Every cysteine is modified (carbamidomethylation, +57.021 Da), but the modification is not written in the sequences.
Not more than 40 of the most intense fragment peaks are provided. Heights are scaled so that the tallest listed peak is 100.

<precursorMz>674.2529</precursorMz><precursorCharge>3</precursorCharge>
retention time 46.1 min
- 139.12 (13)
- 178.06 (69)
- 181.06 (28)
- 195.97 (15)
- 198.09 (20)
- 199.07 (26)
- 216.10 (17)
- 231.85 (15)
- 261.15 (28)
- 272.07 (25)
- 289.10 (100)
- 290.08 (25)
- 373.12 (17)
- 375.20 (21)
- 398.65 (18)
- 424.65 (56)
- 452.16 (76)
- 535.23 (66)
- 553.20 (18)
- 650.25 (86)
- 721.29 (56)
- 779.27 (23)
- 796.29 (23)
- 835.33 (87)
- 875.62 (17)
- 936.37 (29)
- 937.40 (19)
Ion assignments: [(198.09, "int(TN-H2O)"), (216.10, "int(TN)"), (261.15, "y2"), (272.07, "b2-NH3"), (289.10, "b2"), (290.08, "int(EC)"), (375.20, "y3"), (452.16, "b3"), (535.23, "y4"), (553.20, "b4"), (650.25, "y5"), (721.29, "y6"), (796.29, "b6"), (835.33, "y7"), (936.37, "y8")]
Putative peptide: CQYTNECETNADCNNK (prob. 99%)
Mods: only the fixed ones
Formula: C76H117N25O34S3
Cleavages seen: 11 of 15
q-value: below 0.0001
Precursor neutral mass: 2019.737 Da
Stretches of unproven order: C1-Q2, N5-E6, C7-E8, N15-K16

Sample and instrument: Species sampled: Trichoplax sp. H2. Experimental condition: material: whole animals. Enzyme used for proteolysis: trypsin. How were the spectra acquired? On Q Exactive, using HCD.